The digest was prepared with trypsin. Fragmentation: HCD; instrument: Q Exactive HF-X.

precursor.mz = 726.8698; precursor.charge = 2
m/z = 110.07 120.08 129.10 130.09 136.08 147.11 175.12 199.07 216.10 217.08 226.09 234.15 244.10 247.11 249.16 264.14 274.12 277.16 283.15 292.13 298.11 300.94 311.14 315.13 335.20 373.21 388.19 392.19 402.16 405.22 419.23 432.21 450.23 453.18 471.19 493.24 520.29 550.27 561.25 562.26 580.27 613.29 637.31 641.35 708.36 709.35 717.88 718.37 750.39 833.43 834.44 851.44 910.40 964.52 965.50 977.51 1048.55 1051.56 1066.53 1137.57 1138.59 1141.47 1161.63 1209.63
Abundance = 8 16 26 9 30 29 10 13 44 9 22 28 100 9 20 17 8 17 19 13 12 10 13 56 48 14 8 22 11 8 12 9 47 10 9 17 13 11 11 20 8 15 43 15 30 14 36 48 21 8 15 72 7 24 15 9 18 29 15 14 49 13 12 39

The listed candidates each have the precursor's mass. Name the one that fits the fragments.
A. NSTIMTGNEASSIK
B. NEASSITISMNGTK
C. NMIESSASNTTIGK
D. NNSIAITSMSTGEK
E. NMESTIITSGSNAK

Selected: B, NEASSITISMNGTK. Tally of matched b and y ions: 1 for A, 13 for B, 2 for C, 2 for D and 2 for E.

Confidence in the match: 90%
Labelled peaks:
mz,ion
244.10,b2
851.44,y8
315.13,b3
1138.59,y11
216.10,a2
637.31,y6
1209.63,y12
147.11,y1
1051.56,y10
129.10,y1-H2O
964.52,y9
226.09,b2-H2O
750.39,y7
419.23,y4
298.11,b3-NH3
402.16,b4
550.27,y5
130.09,y1-NH3
471.19,b5-H2O
833.43,y8-H2O